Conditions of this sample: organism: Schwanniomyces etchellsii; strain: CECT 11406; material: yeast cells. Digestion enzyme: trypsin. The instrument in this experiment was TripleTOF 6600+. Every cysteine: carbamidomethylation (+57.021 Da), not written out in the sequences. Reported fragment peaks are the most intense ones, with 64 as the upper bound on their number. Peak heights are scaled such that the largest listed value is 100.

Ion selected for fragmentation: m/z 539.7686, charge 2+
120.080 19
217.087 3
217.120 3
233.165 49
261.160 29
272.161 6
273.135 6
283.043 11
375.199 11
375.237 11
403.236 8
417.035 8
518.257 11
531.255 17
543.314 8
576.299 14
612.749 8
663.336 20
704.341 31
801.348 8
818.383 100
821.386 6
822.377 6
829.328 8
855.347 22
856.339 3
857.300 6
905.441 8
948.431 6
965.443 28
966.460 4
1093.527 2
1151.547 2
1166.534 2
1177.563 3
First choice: LFNWDVER, probability 0.99
Theoretical neutral mass: 1077.5243 Da
Bond coverage: 5 of 7
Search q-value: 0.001
Neutral mass: 1077.523 Da
Order not fixed by the main ion series: V6-R8
Fragment annotation: 818.38 is y6, 233.17 is a2, 704.34 is y5, 261.16 is b2, 965.44 is y7, 120.08 is imm. F, 531.26 is prec-NH3²⁺, 375.20 is b3, 518.26 is y4, 403.24 is y3, 801.35 is y6-NH3, 948.43 is y7-NH3